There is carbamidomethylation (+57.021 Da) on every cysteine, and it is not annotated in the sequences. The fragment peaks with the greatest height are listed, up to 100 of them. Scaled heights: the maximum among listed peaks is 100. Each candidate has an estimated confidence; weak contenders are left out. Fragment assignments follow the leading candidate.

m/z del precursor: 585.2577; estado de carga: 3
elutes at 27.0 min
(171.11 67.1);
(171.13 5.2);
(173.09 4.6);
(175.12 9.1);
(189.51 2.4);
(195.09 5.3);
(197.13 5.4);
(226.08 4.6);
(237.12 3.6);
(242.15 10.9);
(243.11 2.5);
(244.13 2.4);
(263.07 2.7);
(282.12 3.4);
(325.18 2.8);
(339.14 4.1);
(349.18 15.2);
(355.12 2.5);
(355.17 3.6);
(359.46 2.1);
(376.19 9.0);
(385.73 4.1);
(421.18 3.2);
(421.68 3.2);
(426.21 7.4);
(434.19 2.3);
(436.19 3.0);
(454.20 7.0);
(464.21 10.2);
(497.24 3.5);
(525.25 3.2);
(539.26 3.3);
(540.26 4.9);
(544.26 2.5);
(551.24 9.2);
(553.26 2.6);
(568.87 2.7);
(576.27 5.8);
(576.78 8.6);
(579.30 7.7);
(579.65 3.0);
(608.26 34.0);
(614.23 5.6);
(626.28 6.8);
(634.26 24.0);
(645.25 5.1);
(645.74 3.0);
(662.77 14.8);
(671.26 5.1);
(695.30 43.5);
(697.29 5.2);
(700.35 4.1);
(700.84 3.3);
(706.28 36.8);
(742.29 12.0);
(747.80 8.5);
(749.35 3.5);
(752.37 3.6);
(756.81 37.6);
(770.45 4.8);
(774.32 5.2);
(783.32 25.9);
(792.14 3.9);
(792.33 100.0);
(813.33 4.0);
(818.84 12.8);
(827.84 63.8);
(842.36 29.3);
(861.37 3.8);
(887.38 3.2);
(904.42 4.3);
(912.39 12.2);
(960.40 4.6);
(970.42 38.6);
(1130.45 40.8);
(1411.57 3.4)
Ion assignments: 175.12: y1, 349.18: y3, 464.21: y4, 551.24: y5, 608.26: y6, 695.30: y7, 842.36: y8, 421.68: y8^2+, 970.42: y10, 1130.45: y11, 634.26: y12^2+, 662.77: y13^2+, 1411.57: y14, 706.28: y14^2+, 756.81: y15^2+, 792.33: y16^2+, 827.84: y17^2+, 171.11: b2, 242.15: b3, 421.18: b9^2+, 912.39: b10, 339.14: y7-18^2+, 747.80: y15-18^2+, 783.32: y16-18^2+, 818.84: y17-18^2+, 325.18: b4-18, 173.09: int. AT, 195.09: int. GH, 282.12: int. SGH
Assignment: VAATSGHCGAFSGSDSSR
Estimated probability: 0.99
Next best: none
Modifications: only the fixed ones; Chemical formula: C69H108N24O28S; Mass error: +1.5 ppm; Share of listed intensity explained: 76%; Backbone bonds with an ion: 16 of 17; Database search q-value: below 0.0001; Order taken from the database: none

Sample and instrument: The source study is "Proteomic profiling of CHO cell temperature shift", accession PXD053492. Derived from Cricetulus griseus. Experimental condition: strain: CHO-K1 (monoclonal antibody producing); material: cells; medium: SFM-II; treatment: temperature shift to 31 °C. Proteins were proteolysed with trypsin. Which instrument and fragmentation? Orbitrap Eclipse and HCD.